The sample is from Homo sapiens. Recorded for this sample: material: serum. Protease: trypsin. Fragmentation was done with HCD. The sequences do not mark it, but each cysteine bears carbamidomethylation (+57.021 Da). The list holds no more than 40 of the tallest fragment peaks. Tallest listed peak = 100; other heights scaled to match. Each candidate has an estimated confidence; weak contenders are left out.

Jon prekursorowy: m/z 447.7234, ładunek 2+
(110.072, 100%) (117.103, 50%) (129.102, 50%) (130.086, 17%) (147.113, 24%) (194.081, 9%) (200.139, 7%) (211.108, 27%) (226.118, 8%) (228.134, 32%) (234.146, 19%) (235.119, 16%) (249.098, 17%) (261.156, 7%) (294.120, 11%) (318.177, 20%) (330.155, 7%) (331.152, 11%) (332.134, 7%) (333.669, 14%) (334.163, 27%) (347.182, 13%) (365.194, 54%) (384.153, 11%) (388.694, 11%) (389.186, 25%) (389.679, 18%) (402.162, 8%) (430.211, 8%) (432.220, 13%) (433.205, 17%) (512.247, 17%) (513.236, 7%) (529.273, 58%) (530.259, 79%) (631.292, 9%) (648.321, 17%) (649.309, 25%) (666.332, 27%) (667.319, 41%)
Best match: VQHPN(+0.98)GNK, secure
Molecular formula: C37H59N13O13
Residues whose order the peaks leave open: V1-Q2
Labelled peaks: 110.07 immonium H | 129.10 y1-H2O | 130.09 y1-NH3 | 147.11 y1 | 200.14 a2 | 211.11 b2-NH3 | 228.13 b2 | 235.12 int(HP) | 261.16 y2 | 318.18 y3 | 334.16 y6^2 | 347.18 b3-H2O | 365.19 b3 | 384.15 int(PN(+0.98)GN) | 389.68 y7-NH3^2 | 433.21 y4 | 513.24 y5-NH3 | 530.26 y5 | 667.32 y6